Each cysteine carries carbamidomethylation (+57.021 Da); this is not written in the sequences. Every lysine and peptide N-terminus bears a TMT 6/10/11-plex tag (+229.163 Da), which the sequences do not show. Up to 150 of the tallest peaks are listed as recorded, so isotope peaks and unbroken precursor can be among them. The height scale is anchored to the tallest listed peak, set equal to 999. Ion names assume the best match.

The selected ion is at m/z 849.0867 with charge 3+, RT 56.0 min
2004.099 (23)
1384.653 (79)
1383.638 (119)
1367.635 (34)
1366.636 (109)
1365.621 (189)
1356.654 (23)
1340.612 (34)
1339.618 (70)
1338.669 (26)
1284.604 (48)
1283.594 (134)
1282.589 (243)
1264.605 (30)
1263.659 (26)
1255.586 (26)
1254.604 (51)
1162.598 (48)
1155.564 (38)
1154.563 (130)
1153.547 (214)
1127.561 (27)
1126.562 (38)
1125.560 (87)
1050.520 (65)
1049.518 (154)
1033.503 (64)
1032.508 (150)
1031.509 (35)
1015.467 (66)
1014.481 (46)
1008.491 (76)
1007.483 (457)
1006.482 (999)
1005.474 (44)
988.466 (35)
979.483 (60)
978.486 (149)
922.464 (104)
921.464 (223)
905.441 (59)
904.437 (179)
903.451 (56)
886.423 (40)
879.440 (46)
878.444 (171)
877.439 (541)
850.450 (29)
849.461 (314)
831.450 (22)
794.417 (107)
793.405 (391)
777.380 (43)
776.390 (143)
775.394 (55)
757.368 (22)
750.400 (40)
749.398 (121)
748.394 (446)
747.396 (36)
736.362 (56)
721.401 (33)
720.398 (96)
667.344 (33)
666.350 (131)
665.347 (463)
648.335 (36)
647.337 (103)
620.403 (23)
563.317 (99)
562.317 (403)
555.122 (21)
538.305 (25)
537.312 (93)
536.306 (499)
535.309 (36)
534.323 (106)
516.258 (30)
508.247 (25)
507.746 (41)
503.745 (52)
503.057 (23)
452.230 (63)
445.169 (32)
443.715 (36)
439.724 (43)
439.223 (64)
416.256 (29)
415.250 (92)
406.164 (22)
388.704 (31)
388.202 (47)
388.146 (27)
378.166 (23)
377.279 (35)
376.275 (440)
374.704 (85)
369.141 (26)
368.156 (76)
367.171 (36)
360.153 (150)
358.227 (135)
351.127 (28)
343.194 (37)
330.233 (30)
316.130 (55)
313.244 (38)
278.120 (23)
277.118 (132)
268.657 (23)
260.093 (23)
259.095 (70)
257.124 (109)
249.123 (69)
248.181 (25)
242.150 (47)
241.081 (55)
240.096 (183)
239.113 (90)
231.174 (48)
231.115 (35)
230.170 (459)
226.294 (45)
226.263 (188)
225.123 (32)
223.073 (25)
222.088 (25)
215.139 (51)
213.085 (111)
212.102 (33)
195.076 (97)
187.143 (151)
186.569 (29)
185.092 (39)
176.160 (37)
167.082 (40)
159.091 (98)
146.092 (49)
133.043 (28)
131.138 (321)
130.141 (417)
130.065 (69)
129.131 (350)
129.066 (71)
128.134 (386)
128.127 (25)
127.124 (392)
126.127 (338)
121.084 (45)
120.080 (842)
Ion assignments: 376.275 (y1), 536.306 (y2), 268.657 (y2++), 665.347 (y3), 793.405 (y4), 921.464 (y5), 1049.518 (y6), 1162.598 (y7), 1263.659 (y8), 358.227 (b1), 415.250 (b2), 562.317 (b3), 748.394 (b4), 877.439 (b5), 1006.482 (b6), 1153.547 (b7), 1282.589 (b8), 1383.638 (b9), 647.337 (y3-H2O), 775.394 (y4-H2O), 388.202 (y4-H2O++), 903.451 (y5-H2O), 904.437 (y5-NH3), 452.230 (y5-H2O++), 1031.509 (y6-H2O), 516.258 (y6-H2O++), 988.466 (b6-H2O), 1365.621 (b9-H2O), 330.233 (a1), 534.323 (a3), 720.398 (a4), 978.486 (a6), 1125.560 (a7), 1254.604 (a8), 187.143 (internal TL-CO), 215.139 (internal TL), 242.150 (internal LQ), 249.123 (internal EF-CO), 257.124 (internal QQ), 277.118 (internal EF), 316.130 (internal WE), 343.194 (internal TLQ), 360.153 (internal FET-H2O), 378.166 (internal FET), 445.169 (internal WEE), 120.080 (Imm-F), 133.043 (Imm-C(cam)), 159.091 (Imm-W), 230.170 (intact tag), 126.127 (reporter), 127.124 (reporter), 128.127 (reporter), 128.134 (reporter), 129.131 (reporter), 130.141 (reporter), 131.138 (reporter), 121.084 (Imm-F 13C), 231.174 (intact tag 13C), 278.120 (internal EF 13C), 377.279 (y1 13C), 388.704 (y4-H2O++ 13C), 416.256 (b2 13C), 537.312 (y2 13C), 563.317 (b3 13C), 648.335 (y3-H2O 13C), 666.350 (y3 13C), 721.401 (a4 13C), 749.398 (b4 13C), 750.400 (b4 13C2), 878.444 (b5 13C), 879.440 (b5 13C2), 905.441 (y5-NH3 13C), 922.464 (y5 13C), 979.483 (a6 13C), 1007.483 (b6 13C), 1008.491 (b6 13C2), 1050.520 (y6 13C), 1126.562 (a7 13C), 1127.561 (a7 13C2), 1283.594 (b8 13C), 1284.604 (b8 13C2), 1384.653 (b9 13C)
Suggested sequence: QGFWEEFETLQQQECK
Confidence: confident
Precursor error: +0.9 ppm
Explained intensity: 78%
Bonds covered: 15 of 15
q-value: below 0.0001
Source protein: Tyrosine-protein phosphatase non-receptor type 11 (PTPN11, Q06124)
Residues: 245-260
Stretches of unproven order: none

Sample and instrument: Taxonomy: Homo sapiens. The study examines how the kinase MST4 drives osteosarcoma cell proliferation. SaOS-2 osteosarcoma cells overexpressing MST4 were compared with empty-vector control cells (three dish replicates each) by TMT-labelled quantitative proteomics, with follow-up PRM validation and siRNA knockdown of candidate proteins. Sample details: strain: SaOS-2; material: osteosarcoma cells; tmt mix: MST4 overexpression and empty vector control, three replicates each. Protease used: trypsin. Instrument = Orbitrap Fusion; fragmentation = HCD.